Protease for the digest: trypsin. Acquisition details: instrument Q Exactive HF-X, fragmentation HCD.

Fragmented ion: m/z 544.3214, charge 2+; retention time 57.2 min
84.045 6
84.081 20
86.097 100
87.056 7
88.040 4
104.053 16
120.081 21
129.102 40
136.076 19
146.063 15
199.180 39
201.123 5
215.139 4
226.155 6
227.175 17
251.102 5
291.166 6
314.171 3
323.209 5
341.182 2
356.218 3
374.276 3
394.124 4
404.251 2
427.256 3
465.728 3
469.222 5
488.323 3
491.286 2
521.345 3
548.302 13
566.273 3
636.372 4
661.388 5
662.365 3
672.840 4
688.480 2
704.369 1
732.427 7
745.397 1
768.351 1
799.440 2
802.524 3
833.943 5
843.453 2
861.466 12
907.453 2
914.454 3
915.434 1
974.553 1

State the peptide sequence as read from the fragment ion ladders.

Charge 2+ and m/z 544.3214 put the neutral mass of the precursor at 1086.628 Da.

y series, reading in from the C-terminus, initial value water plus a proton (19.018):
y 291.166: +272.148 = unidentified residues
y 404.251: +113.085 = L/I
y 491.286: +87.035 = S
y 548.302: +57.016 = G
y 661.388: +113.086 = L/I
y 732.427: +71.039 = A
y 861.466: +129.039 = E
y 974.553: +113.087 = L/I
From the final y ion to the full peptide (MH+): 113.08 = L/I

From a start of one proton (1.007), the b ions read from the N-terminal end:
b2 227.175: +226.168 = possibly L/I + L/I
b3 356.218: +129.043 = E
b4 427.256: +71.038 = A

Sequence with mass gaps: LLEALGSL[272.148]. Mass does not tell L from I, so L stands for either.

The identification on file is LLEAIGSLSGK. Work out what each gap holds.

272.148: SGK, 272.148 by calculation
Its calculated mass is 1086.628 Da, and the precursor gives 1086.628.

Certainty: 99%
Labelled peaks:
84.045 Imm-E-H2O
84.081 Imm-K-NH3
86.097 Imm-L/I
129.102 y1-H2O
199.180 a2
201.123 internal SL
227.175 b2
291.166 y3
314.171 internal LEA
356.218 b3
404.251 y4
427.256 b4
491.286 y5
548.302 y6
661.388 y7
732.427 y8
843.453 y9-H2O
861.466 y9
974.553 y10